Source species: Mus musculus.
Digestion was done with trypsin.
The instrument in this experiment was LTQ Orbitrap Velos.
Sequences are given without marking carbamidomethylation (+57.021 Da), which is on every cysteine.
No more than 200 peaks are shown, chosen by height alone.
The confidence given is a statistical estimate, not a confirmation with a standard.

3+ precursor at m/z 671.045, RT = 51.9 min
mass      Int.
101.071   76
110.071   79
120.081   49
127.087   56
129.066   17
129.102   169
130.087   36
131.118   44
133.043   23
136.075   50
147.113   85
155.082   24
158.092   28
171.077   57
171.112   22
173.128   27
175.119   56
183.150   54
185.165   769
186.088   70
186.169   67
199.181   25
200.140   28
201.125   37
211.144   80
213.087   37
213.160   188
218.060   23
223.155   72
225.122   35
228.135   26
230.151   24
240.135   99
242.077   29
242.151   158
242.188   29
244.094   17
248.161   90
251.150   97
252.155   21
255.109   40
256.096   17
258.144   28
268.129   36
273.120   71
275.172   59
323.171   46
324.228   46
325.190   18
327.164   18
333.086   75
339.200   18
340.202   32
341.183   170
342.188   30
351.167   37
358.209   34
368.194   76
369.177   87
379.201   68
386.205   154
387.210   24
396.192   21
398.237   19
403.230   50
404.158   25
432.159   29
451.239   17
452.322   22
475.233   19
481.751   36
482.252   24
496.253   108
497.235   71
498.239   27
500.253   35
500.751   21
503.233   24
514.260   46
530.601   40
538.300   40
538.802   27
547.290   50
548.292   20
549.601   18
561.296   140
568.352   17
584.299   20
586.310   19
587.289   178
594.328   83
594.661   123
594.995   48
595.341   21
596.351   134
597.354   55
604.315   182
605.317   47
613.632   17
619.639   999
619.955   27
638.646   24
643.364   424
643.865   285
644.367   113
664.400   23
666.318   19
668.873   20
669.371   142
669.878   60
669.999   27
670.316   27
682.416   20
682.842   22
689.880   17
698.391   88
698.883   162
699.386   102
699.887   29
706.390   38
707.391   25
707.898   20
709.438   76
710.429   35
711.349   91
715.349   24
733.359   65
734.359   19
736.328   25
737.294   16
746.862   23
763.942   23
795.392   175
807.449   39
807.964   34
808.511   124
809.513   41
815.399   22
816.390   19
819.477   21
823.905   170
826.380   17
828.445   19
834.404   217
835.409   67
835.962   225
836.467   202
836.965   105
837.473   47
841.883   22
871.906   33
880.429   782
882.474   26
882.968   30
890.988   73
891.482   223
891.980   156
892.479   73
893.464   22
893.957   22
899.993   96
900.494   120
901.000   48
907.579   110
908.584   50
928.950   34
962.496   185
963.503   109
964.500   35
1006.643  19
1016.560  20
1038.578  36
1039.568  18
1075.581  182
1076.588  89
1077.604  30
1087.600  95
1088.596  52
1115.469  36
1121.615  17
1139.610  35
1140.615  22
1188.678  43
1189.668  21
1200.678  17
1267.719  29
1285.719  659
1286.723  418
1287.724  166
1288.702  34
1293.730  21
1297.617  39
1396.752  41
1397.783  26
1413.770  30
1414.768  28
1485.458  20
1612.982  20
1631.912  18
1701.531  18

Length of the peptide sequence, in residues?
19 amino acid residues.

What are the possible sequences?
VIQGSLQPIIKTEGPAMTK (high)

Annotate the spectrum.
imm. Q (101.071), internal GP-28 (127.087), y1-18 (129.102), y1-17 (130.087), y1 (147.113), internal GP (155.082), internal QG-28 (158.092), internal SL-28 (173.128), internal PI-28 (183.150), a2 (185.165), internal QG (186.088), a2 iso1 (186.169), internal SL (201.125), internal PI (211.144), b2 (213.160), y2-18 (230.151), internal GSL-18 (240.135), internal IQ (242.151), internal IK (242.188), y2 (248.161), internal QGS-18 (255.109), internal GSL (258.144), internal QGS (273.120), internal PII (324.228), y3 (379.201), internal IQGS (386.205), internal IQGS iso1 (387.210), b4 (398.237), internal PIIK (452.322), y9^2+ (481.751), y9^2+ iso1 (482.252), y10^2+ (538.300), y10^2+ iso1 (538.802), y5 (547.290), y5 iso1 (548.292), y6-18 (586.310), y6-17 (587.289), y6 (604.315), y6 iso1 (605.317), y12^2+ (643.364), y12^2+ iso1 (643.865), y12^2+ iso2 (644.367), internal PIIKTE (682.416), y13-18^2+ (698.391), y13-17^2+ (698.883), y13-17^2+ iso1 (699.386), y13-17^2+ iso2 (699.887), y7-18 (715.349), y7 (733.359), y7 iso1 (734.359), y14^2+ (763.942), y15^2+ (807.449), b16-18^2+ (807.964), y8-18 (816.390), y8 (834.404), y8 iso1 (835.409), y16^2+ (835.962), y16^2+ iso1 (836.467), y16^2+ iso2 (836.965), y16^2+ iso3 (837.473), y17-18^2+ (890.988), y17-17^2+ (891.482), y17-17^2+ iso1 (891.980), y17-17^2+ iso2 (892.479), y17^2+ (899.993), y17^2+ iso1 (900.494), y17^2+ iso2 (901.000), y9 (962.496), y9 iso1 (963.503), y9 iso2 (964.500), y10 (1075.581), y10 iso1 (1076.588), y11 (1188.678), y12-18 (1267.719), y12 (1285.719), y12 iso1 (1286.723), y12 iso2 (1287.724), y13-17 (1396.752), y13 (1413.770), y13 iso1 (1414.768)

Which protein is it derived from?
Periostin (Postn, Q62009), residues 686 to 704.